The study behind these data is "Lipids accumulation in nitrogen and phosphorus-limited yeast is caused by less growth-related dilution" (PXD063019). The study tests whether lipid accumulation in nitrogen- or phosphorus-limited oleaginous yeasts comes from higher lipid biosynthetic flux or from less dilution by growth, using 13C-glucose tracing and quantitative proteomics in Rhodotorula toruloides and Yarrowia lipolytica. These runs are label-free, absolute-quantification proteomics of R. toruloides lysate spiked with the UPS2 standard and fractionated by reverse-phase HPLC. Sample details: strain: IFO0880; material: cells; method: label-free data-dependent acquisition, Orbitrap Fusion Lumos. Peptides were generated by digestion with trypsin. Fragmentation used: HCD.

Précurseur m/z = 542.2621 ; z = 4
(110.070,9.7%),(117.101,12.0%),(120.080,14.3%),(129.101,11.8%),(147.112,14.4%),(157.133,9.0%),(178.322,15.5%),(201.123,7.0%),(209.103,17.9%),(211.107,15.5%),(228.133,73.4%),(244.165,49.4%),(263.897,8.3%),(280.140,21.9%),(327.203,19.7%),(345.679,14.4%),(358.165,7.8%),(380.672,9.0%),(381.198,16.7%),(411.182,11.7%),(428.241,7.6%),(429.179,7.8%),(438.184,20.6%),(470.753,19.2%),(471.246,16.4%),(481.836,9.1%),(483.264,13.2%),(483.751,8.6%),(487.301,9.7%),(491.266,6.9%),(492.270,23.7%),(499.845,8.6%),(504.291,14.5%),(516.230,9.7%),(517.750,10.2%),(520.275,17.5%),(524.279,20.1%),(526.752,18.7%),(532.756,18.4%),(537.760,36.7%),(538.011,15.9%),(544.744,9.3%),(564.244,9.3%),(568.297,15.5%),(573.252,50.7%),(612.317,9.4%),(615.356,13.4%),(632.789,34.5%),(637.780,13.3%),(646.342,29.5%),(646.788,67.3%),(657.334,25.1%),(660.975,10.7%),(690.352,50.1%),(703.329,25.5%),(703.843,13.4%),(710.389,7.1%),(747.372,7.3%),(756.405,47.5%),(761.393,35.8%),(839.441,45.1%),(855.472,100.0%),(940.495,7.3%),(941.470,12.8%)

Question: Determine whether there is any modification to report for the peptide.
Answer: No, none to report.

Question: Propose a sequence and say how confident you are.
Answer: TYRDHSDGVGGFLAGESNRK
Estimated probability: 99%
Not ruled out: none in contention

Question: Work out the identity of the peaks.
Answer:
ion	m/z
b12++	646.788
b11++	573.252
y6	690.352
precursor-H2O++++	537.760
y7	761.393
y13++	646.342
b13++	703.329
b7++	438.184
y7++	381.198
precursor-NH3++++	538.011
y11++	568.297
y4	504.291
y6++	345.679
y1	147.112
F immonium	120.080
b12-H2O++	637.780
y1-H2O	129.101
H immonium	110.070
b9++	516.230
b10++	544.744
b11-H2O++	564.244
b6++	380.672
b7-H2O++	429.179
y15++	747.372
Probably mixed in: VQVVHFEPK, 2+, precursor 541.80. Ions: b2 228.133, y2 244.165, b3 327.203, y4 520.275, y5 657.334, y6 756.405, b7 839.441, y7 855.472